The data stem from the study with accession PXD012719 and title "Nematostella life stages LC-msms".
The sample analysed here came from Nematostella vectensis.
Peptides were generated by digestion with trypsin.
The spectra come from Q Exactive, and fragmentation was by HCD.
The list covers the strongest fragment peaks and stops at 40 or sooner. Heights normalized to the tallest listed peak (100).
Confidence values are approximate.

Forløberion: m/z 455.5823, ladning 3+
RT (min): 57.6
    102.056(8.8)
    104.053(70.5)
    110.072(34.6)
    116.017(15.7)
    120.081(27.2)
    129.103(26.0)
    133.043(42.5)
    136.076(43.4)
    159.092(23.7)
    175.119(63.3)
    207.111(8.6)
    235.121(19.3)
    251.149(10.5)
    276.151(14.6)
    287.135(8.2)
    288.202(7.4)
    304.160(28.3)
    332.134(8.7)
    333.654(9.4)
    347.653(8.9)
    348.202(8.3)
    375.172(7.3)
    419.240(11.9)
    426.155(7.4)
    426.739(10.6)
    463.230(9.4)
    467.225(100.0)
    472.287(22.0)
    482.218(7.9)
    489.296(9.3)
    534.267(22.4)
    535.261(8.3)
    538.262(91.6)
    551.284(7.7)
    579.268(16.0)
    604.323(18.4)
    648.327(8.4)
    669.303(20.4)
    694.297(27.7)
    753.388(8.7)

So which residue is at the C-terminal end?
Arginine (R).

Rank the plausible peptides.
KYGGELIDWKR (99%)

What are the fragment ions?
{"102.056": "imm(E)", "136.076": "imm(Y)", "159.092": "imm(W)", "175.119": "y(1)", "489.296": "y(3)", "535.261": "b(5)", "604.323": "y(4)", "648.327": "b(6)"}

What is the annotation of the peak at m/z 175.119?
Identity of m/z 175.119: y(1) - the last residue (R), charge 1+.

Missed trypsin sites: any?
Yes, 2; the enzyme did not cut after K1 and K10.